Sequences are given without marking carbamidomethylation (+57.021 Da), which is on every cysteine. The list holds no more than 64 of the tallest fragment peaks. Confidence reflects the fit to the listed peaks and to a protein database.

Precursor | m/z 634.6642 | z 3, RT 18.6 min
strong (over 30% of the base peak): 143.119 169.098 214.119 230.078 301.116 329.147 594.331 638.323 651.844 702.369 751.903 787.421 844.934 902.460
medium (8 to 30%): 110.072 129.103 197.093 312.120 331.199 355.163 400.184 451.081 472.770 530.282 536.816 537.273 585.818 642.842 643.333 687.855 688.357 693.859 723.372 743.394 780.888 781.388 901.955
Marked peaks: 331.199 y3 +PSK; 536.816 y9^2; 594.331 y10^2 +D; 651.844 y11^2 +N[+0.9840]; 702.369 y12^2 +T; 751.903 y13^2 +V; 787.421 y14^2 +A; 844.934 y15^2 +D; 901.955 y16^2 +N; 214.119 b2 +VN; 329.147 b3 +D; 400.184 b4 +A; 129.103 y1-H2O; 585.818 y10-NH3^2; 642.842 y11-H2O^2; 643.333 y11-NH3^2; 693.859 y12-NH3^2; 743.394 y13-NH3^2; 197.093 b2-NH3; 312.120 b3-NH3; 230.078 int ND; 301.116 int NDA; 902.460 y16^2+i
Call: VNDAVTN[+0.9840]DRVQTTRPSK 99%
PTMs: deamidation on N7
Elemental formula: C77H132N26O30
Intensity explained: 71%
Bond coverage: 9 of 16
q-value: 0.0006
Order not fixed by the main ion series: R9-R14, P15-K17

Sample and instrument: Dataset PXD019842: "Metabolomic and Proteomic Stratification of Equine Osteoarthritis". The specimen is from Equus caballus. Recorded for this sample: material: synovial fluid; extract: native (no depletion). The protease here was trypsin. MS/MS acquired on Q Exactive.